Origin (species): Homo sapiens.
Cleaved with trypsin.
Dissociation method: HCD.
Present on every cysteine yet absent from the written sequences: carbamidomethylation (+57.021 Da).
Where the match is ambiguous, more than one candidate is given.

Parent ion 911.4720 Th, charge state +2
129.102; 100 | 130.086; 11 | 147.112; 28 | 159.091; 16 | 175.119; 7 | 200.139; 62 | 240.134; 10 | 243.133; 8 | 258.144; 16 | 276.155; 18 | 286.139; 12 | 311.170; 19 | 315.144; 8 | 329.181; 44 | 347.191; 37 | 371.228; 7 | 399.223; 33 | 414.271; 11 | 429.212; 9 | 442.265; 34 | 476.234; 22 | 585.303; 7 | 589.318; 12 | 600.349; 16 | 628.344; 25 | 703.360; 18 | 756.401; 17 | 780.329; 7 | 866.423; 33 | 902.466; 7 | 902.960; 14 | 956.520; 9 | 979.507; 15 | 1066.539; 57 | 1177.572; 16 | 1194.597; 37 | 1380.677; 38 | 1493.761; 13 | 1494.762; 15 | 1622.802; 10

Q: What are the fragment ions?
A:
129.102 → y1-H2O
130.086 → y1-NH3
147.112 → y1
159.091 → immonium W
200.139 → b2
243.133 → int. EL
258.144 → y2-H2O
276.155 → y2
311.170 → b3-H2O
315.144 → int. WQ
329.181 → b3
347.191 → y3
371.228 → int. KEL
414.271 → a4
429.212 → int. ELW
442.265 → b4
476.234 → y4
589.318 → y5
600.349 → a5
628.344 → b5
703.360 → y6
756.401 → b6
866.423 → y7
902.466 → prec-H2O++
902.960 → prec-NH3++
956.520 → b8
979.507 → y8
1066.539 → y9
1177.572 → y10-NH3
1194.597 → y10
1380.677 → y11
1493.761 → y12
1494.762 → y12 isotope
1622.802 → y13

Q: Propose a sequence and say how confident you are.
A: AKELWQSIYNLEAEK, 0.99

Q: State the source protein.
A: Troponin T, cardiac muscle (TNNT2, P45379), residues 243 to 257.